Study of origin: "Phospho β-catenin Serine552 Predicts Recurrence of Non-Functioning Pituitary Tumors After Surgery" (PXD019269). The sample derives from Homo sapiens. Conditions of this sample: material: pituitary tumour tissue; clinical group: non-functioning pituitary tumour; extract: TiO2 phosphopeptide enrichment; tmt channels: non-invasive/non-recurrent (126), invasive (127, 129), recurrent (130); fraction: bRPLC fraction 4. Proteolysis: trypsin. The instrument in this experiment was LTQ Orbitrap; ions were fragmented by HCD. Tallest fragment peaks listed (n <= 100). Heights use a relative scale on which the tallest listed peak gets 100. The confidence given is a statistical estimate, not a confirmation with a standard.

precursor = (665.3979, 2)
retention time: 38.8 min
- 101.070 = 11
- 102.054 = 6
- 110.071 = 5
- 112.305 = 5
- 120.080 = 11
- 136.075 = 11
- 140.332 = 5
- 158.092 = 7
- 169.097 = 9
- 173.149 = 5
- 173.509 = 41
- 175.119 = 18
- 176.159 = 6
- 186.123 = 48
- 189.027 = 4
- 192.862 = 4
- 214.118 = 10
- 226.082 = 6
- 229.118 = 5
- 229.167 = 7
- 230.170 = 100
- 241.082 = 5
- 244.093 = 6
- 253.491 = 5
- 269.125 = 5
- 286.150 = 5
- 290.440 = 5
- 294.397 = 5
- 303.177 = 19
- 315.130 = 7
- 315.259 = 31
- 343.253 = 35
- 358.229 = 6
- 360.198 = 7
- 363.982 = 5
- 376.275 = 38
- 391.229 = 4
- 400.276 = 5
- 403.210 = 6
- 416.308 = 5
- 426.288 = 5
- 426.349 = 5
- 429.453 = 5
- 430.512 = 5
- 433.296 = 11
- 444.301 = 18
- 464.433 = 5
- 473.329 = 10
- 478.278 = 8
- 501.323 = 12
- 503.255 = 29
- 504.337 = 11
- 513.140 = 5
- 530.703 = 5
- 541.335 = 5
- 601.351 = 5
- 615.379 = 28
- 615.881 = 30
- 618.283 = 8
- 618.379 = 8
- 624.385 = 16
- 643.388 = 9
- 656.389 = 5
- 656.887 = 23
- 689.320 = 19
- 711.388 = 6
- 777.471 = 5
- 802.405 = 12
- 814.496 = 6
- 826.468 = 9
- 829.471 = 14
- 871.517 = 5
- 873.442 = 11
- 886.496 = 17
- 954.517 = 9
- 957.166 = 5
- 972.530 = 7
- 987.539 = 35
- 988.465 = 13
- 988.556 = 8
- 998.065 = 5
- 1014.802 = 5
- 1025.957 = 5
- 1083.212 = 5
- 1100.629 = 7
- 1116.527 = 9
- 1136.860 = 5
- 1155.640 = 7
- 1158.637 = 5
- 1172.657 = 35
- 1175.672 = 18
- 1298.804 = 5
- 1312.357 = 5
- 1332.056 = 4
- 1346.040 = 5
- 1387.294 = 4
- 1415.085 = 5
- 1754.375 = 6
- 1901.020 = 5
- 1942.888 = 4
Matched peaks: 101.070 = Imm-Q, 230.170 = whole tag, 269.125 = internal GPN, 315.259 = a1, 343.253 = b1, 376.275 = y1, 416.308 = a2, 426.288 = b2-H2O, 444.301 = b2, 473.329 = a3, 501.323 = b3, 504.337 = y2, 601.351 = y3-NH3, 618.379 = y3, 656.389 = prec-H2O 2+, 656.887 = prec-NH3 2+, 826.468 = b6, 829.471 = y5, 886.496 = y6, 954.517 = b7, 987.539 = y7, 988.556 = y7 isotope
Candidates, best first: {"[TMT6plex]-LTGPNNQK[TMT6plex]": 0.99}
Mods: a TMT 6/10/11-plex tag on the N-terminus and a TMT 6/10/11-plex tag on K8 | Molecular formula: C52[13C]8H102N14[15N]2O17 | Bond coverage: 6 of 7 | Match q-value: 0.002 | Organism: Homo sapiens